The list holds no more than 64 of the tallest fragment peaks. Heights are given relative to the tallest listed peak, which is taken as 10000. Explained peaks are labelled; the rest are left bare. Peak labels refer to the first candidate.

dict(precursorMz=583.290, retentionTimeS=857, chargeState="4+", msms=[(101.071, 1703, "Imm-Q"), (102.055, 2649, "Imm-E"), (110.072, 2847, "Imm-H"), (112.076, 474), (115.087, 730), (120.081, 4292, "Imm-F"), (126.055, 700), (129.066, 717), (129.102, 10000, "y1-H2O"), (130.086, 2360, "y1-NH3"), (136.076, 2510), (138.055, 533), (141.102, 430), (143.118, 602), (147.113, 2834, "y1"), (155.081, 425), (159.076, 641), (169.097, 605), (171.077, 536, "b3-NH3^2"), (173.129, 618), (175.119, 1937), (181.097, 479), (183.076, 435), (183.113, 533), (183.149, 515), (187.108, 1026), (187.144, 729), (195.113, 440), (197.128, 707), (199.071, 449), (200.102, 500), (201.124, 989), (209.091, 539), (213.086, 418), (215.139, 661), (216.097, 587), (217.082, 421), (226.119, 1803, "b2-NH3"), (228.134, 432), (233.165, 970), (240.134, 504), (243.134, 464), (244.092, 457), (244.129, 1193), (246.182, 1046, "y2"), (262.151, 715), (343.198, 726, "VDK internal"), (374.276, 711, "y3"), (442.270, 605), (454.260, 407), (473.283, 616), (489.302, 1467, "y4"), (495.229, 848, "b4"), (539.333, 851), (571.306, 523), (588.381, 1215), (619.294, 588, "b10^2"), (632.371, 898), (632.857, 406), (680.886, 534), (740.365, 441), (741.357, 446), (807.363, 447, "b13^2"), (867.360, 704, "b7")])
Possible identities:
1. KNN[+0.9840]HQEDKIEFDNEVDKVK, probability 0.50
2. KN[+0.9840]NHQEDKIEFDNEVDKVK, probability 0.45
3. KNNHQ[+0.9840]EDKIEFDNEVDKVK, probability 0.05
Taxon: Homo sapiens; Measured neutral mass: 2329.131 Da

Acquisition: The sample comes from Homo sapiens. The sample: material: peripheral blood mononuclear cells; treatment: inflammatory stimulation; extract: cytoplasmic protein fraction; method: Q Exactive, shotgun LC-MS/MS. The sample was digested using trypsin. The experiment used HCD for fragmentation.